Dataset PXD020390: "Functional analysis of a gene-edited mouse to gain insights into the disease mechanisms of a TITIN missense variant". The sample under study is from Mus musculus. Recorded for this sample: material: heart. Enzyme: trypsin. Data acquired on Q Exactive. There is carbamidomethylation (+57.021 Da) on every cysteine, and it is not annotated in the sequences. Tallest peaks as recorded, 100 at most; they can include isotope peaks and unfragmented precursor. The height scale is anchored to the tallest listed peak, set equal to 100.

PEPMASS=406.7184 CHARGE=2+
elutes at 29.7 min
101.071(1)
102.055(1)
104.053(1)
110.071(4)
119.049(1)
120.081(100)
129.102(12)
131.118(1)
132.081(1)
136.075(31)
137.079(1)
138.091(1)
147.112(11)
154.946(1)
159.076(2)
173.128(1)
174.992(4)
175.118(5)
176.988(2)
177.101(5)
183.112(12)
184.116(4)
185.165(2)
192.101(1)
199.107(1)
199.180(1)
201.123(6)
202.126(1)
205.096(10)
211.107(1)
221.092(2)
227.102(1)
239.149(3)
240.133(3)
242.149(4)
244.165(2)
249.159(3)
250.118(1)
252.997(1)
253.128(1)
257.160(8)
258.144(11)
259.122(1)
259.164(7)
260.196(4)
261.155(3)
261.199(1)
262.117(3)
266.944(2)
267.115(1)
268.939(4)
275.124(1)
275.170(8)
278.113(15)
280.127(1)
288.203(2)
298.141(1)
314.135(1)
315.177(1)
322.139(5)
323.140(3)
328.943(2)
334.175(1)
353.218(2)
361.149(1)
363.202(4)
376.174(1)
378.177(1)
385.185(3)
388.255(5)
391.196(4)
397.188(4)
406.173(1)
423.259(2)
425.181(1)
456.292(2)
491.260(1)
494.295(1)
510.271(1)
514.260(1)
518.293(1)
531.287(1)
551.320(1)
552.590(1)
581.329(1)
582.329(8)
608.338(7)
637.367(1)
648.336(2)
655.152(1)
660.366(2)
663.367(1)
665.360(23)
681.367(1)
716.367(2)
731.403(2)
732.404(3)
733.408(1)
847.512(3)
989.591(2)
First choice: FGGYIQK (almost certain)
PTMs: none | Theoretical neutral mass: 811.4228 Da | Error: -0.7 ppm | Explained intensity: 63% | Bonds covered: 6 of 6 | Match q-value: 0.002 | Protein match: Troponin T, cardiac muscle (Tnnt2, P50752) | Position in protein: 197-203 | Neutral mass: 811.422 Da | Peptide ends: one end was not made by the enzyme
Annotated peaks:
  147.11 y1+
  275.17 y2+
  388.26 y3+
  551.32 y4+
  608.34 y5+
  665.36 y6+
  205.10 b2+
  262.12 b3+
  425.18 b4+
  129.10 y1-H2O+
  257.16 y2-H2O+
  258.14 y2-NH3+
  648.34 y6-NH3+
  177.10 a2+
  397.19 a4+
  221.09 GY internal
  242.15 IQ internal
  278.11 GGY internal
  334.18 GYI internal
  391.20 GGYI internal
  101.07 Q immonium
  120.08 F immonium
  136.08 Y immonium
  137.08 Y immonium iso1